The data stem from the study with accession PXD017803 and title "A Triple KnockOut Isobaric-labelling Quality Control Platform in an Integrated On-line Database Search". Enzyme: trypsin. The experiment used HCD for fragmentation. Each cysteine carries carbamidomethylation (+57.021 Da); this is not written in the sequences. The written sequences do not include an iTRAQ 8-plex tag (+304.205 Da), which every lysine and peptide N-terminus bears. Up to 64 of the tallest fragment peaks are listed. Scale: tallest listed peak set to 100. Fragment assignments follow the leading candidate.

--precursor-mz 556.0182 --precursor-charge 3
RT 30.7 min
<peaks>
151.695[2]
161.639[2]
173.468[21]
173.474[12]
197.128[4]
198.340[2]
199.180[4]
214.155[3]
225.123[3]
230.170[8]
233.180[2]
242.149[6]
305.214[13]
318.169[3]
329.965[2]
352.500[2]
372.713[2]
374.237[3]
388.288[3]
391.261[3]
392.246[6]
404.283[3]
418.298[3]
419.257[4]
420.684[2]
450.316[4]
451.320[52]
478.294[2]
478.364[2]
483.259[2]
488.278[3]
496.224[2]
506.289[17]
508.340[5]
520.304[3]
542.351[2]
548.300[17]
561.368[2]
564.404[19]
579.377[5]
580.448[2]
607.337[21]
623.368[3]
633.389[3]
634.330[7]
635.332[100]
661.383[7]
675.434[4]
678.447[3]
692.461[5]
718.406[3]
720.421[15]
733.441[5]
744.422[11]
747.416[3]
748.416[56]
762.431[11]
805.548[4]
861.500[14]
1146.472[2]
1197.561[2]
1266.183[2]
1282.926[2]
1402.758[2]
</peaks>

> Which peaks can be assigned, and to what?
y1 (451.32), y2 (564.40), y3 (692.46), y4 (805.55), b1 (392.25), b2 (506.29), b3 (635.33), b4 (748.42), b5 (861.50), y3-NH3 (675.43), b2-H2O (488.28), a2 (478.29), a3 (607.34), a4 (720.42), LQ-CO internal (214.16), LQ internal (242.15), intact tag (305.21)

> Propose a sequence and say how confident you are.
SNELILQLK
Assignment confidence: 0.99